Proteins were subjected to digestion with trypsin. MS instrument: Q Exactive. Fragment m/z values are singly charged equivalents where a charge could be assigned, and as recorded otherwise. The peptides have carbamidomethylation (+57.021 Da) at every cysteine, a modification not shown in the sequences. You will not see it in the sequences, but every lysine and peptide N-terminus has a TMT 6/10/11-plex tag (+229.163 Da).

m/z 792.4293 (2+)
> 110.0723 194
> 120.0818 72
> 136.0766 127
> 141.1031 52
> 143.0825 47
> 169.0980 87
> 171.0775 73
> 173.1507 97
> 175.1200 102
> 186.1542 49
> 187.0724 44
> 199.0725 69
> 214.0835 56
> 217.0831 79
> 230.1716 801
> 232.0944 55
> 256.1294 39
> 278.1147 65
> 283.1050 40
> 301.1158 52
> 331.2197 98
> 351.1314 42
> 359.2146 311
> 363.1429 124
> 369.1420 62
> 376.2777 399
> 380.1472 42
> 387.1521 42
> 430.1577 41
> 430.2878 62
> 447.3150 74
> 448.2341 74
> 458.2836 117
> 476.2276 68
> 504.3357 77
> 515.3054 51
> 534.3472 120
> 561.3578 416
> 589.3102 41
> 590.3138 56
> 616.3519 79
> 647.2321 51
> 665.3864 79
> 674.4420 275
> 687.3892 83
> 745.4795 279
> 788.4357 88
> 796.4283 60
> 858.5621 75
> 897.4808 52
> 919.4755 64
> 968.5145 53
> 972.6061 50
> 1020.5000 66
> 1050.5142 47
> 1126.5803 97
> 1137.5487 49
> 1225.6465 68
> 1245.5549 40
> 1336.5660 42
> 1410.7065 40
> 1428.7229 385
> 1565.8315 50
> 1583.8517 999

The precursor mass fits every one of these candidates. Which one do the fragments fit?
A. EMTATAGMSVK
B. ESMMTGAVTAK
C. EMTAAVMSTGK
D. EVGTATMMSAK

Candidate D, EVGTATMMSAK.

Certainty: high, 99%
Fragment matches:
- cleaved tag, 230.17
- a1, 331.22
- b1, 359.21
- y1, 376.28
- a2, 430.29
- y2, 447.32
- b2, 458.28
- b3, 515.31
- y3, 534.35
- b4, 616.35
- y4, 665.39
- b5, 687.39
- b6, 788.44
- y5, 796.43
- y6, 897.48
- b7, 919.48
- y7, 968.51
- b8, 1050.51
- y9, 1126.58
- b9, 1137.55
- y10, 1225.65
- p, 1583.85